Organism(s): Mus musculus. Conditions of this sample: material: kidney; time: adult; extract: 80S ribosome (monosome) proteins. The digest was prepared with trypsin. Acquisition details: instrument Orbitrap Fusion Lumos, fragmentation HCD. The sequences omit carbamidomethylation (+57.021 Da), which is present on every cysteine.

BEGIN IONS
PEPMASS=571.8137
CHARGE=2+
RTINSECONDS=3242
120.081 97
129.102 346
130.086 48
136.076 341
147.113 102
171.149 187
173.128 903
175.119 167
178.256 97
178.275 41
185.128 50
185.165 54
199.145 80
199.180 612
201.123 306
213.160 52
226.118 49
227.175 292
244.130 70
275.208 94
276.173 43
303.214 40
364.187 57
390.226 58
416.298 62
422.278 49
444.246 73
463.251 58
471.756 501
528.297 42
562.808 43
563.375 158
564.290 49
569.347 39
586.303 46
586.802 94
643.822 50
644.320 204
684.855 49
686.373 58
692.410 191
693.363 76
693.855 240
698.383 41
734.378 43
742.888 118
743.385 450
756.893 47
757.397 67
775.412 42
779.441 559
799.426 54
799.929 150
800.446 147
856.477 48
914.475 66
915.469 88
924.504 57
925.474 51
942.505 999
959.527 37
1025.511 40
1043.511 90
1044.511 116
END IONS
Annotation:
120.081,immonium F
136.076,immonium Y
173.128,a_2
175.119,y_1
201.123,b_2
303.214,y_2
364.187,b_3
390.226,y_6^2
416.298,y_3
471.756,y_7^2
528.297,y_8^2
562.808,p-18^2
692.410,y_5
779.441,y_6
925.474,y_7-17
942.505,y_7
ID: SIYSEFLKR
How sure: very strong, 99%
Also possible: none close
Modifications: none | Explained intensity: 46% | Bond coverage: 7 of 8 | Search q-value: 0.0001 | Protein match: 2-aminomuconic semialdehyde dehydrogenase (Aldh8a1, Q8BH00) | Taxon: Mus musculus | Observed mass: 1141.613 Da
Further peaks fit a co-eluting peptide: LLVVDKETDEFFKK (3+), giving y_1 147.113, b_2 227.175, y_2 275.208, y_3 422.278, y_4 569.347, y_5 698.383, y_8 1043.511